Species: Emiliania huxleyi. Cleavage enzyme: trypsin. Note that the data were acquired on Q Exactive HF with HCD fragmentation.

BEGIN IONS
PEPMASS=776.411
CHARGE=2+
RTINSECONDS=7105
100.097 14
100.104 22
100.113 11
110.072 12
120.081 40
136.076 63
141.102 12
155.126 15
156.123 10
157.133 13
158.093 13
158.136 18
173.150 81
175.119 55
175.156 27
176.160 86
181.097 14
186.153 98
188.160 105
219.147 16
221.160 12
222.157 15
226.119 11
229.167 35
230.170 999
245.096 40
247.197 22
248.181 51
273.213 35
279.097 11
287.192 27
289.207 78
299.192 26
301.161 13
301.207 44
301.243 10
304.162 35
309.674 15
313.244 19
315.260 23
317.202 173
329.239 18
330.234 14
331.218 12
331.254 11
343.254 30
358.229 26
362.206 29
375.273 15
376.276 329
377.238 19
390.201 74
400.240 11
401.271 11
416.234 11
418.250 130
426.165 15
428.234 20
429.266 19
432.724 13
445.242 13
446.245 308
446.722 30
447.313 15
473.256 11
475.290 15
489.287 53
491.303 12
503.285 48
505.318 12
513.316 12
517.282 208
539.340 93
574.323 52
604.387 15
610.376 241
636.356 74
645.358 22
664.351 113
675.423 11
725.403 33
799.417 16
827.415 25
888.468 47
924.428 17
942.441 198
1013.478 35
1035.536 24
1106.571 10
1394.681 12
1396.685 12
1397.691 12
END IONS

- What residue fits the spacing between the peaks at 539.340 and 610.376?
  Measured gap 71.036 versus residue mass 71.037: a match to alanine (A).

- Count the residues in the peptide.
  The peptide has 9 residues.

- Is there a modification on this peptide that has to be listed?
  Yep: a TMT 6/10/11-plex tag on the N-terminus and a TMT 6/10/11-plex tag on K9.

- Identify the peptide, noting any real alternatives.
    (+229.16)-SEAFYDAYK(+229.16): high, 99%

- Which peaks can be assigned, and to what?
  tag ion	230.17
y1	376.28
b2	446.25
y3	610.38
b3	517.28
b6	942.44
b1	317.20
a2	418.25
b4	664.35
y2	539.34
a1	289.21
a4	636.36
Imm-Y	136.08
a3	489.29
y5	888.47
Imm-F	120.08
b7	1013.48
y4	725.40
b5	827.42
y6	1035.54
b2-H2O	428.23
b6-H2O	924.43
a5	799.42
int. FYD	426.17
int. YD	279.10
y7	1106.57